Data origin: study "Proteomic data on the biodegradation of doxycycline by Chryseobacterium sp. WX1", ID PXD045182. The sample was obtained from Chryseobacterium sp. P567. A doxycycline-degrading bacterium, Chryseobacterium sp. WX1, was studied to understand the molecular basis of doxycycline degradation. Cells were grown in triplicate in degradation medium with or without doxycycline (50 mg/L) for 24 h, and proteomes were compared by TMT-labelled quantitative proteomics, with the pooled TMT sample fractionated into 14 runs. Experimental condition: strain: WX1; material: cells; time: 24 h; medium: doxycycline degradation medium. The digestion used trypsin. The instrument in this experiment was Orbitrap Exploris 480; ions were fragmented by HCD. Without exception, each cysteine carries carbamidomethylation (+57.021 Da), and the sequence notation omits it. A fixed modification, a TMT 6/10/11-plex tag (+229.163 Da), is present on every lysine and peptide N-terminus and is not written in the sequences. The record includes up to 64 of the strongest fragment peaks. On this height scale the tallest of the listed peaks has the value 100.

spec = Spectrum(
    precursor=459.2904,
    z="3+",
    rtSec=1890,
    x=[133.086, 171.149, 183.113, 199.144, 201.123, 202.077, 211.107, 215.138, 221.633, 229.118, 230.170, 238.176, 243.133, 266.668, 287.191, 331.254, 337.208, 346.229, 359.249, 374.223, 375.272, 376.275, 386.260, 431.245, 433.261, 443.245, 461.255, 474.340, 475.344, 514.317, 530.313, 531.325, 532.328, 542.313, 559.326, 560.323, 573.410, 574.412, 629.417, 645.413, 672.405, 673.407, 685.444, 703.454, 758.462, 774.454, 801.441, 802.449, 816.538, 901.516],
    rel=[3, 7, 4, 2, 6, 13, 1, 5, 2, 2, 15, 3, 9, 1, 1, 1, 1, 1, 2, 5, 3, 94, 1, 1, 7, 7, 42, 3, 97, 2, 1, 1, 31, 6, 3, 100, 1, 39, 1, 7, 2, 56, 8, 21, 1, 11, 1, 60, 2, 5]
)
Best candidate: GSSVLEVVK, probability 99%
PTMs: only the fixed ones
Share of listed intensity explained: 93%
Backbone bonds with an ion: 8 of 8
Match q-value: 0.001
Order taken from the database: none
Peaks accounted for: y(1) 376.275 | y(2) 475.344 | y(2)++ 238.176 | y(3) 574.412 | y(4) 703.454 | y(5) 816.538 | b(1) 287.191 | b(2) 374.223 | b(3) 461.255 | b(4) 560.323 | b(5) 673.407 | b(6) 802.449 | b(7) 901.516 | y(1)-NH3 359.249 | y(4)-H2O 685.444 | b(3)-H2O 443.245 | b(4)-H2O 542.313 | a(2) 346.229 | a(3) 433.261 | a(4) 532.328 | a(5) 645.413 | a(6) 774.454 | VV-CO internal 171.149 | VV internal 199.144 | EV-CO internal 201.123 | EV-H2O internal 211.107 | LE-CO internal 215.138 | EV internal 229.118 | LE internal 243.133 | cleaved tag 230.170